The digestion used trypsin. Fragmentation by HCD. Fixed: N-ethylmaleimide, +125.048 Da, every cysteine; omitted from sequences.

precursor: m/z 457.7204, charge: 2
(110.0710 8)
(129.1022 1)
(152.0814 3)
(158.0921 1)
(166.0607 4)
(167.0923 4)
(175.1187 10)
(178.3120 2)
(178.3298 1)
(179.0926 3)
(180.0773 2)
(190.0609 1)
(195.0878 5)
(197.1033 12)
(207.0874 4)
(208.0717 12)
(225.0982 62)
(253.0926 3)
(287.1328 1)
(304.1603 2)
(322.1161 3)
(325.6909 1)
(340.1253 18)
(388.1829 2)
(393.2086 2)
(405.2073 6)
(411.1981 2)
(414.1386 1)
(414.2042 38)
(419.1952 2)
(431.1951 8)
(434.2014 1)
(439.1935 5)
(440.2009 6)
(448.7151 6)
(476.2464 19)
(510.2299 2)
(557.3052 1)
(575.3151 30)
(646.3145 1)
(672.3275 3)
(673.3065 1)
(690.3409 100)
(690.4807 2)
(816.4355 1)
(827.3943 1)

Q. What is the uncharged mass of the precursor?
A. Computed: 913.426 Da. Method: (m/z − 1.00728) × 2.

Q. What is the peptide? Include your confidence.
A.
1) SHDVATER	99%

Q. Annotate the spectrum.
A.
175.12 y1
304.16 y2
405.21 y3
476.25 y4
575.32 y5
690.34 y6
827.39 y7
414.20 y7++
225.10 b2
340.13 b3
439.19 b4
510.23 b5
158.09 y1-NH3
287.13 y2-NH3
388.18 y3-NH3
557.31 y5-H2O
672.33 y6-H2O
207.09 b2-H2O
322.12 b3-H2O
197.10 a2
411.20 a4
448.72 prec-H2O++
253.09 int(HD)
110.07 H immonium

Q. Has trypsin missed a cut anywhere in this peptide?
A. No, none.